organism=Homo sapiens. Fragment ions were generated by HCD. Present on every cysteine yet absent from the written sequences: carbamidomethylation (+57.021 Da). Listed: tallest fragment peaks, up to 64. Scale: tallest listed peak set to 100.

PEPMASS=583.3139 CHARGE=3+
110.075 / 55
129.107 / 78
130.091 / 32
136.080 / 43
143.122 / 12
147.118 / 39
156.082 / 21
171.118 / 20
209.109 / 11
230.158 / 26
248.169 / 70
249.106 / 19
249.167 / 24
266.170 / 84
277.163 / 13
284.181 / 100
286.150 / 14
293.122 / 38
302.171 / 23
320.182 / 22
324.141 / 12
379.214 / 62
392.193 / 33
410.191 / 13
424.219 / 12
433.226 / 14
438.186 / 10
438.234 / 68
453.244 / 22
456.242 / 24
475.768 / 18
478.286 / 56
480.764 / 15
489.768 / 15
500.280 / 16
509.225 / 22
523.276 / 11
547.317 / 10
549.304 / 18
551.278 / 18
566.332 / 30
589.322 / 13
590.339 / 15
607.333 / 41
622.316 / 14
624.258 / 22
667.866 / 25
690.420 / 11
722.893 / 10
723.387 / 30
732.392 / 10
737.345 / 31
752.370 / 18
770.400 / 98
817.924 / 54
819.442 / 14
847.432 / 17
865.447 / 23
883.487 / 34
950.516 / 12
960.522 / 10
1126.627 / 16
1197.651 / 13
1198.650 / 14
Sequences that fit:
1. [Carbamyl]-IAVLCHKLYEVMTK - 0.30
2. IAVLCHKLYEVMTK[Carbamyl] - 0.30
Same sequence; the site is what is uncertain.
Observed mass: 1746.920 Da
Ions assigned (first sequence): 433.226 (y7-H2O 2+); 752.370 (y6-H2O); 865.447 (y7-H2O)